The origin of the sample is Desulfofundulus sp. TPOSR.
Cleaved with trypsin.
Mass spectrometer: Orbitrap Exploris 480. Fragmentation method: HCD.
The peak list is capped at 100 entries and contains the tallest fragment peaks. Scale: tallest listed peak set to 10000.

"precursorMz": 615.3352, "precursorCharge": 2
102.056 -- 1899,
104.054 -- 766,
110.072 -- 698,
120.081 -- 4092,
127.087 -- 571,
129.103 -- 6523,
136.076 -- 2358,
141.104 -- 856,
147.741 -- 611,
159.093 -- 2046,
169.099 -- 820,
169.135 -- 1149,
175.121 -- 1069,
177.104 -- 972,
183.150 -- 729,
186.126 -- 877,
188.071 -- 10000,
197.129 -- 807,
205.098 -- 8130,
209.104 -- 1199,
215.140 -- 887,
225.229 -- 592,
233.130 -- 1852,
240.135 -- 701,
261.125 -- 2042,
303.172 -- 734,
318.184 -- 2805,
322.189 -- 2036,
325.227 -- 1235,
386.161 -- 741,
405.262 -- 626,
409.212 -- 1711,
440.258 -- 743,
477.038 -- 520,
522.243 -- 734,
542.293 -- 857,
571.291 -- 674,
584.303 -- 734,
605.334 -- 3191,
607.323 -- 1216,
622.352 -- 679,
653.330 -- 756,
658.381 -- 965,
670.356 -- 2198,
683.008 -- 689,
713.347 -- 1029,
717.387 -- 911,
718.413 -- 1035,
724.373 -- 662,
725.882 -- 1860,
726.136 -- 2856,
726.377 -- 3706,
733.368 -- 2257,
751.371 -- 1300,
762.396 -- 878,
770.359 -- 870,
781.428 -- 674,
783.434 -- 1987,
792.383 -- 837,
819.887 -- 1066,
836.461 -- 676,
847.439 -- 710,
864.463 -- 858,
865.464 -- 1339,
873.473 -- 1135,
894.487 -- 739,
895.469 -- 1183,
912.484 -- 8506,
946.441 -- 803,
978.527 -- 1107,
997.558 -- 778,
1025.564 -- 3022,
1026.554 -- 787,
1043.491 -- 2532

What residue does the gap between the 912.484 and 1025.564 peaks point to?
The gap comes to 113.080. The residue that fits is leucine or isoleucine (L/I), residue mass 113.084.

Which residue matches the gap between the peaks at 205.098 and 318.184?
A gap of 113.086 fits leucine or isoleucine (L/I), residue mass 113.084.

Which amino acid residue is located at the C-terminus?
W = tryptophan.

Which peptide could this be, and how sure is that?
  KANLDQLEIW, 0.99

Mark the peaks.
102.056 imm. E, 159.093 imm. W, 205.098 y1, 318.184 y2, 542.293 b5, 653.330 b6-NH3, 670.356 b6, 783.434 b7, 895.469 b8-NH3, 912.484 b8, 1025.564 b9